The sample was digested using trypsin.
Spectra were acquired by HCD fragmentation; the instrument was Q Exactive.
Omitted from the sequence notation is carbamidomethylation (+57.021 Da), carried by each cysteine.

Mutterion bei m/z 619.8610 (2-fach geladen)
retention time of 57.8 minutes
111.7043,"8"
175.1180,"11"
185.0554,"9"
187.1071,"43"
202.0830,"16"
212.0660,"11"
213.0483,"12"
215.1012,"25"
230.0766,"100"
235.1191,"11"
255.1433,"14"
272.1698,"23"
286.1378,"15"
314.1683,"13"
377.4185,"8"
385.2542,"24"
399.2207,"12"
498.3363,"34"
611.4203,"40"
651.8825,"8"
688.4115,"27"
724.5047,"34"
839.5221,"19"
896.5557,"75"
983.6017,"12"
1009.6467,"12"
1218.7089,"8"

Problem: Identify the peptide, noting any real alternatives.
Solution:
1. DNIGDIIILPR, 99%

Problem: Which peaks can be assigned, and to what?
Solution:
175.1180,y1
202.0830,a2
212.0660,b2-H2O
213.0483,b2-NH3
230.0766,b2
255.1433,y2-NH3
272.1698,y2
286.1378,IGD internal
385.2542,y3
399.2207,IGDI internal
498.3363,y4
611.4203,y5
724.5047,y6
839.5221,y7
896.5557,y8
1009.6467,y9

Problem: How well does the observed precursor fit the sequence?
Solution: Calc. m/z 619.8588, error +3.6 ppm.

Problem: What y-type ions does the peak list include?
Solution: y1, y2, y3, y4, y5, y6, y7, y8 and y9.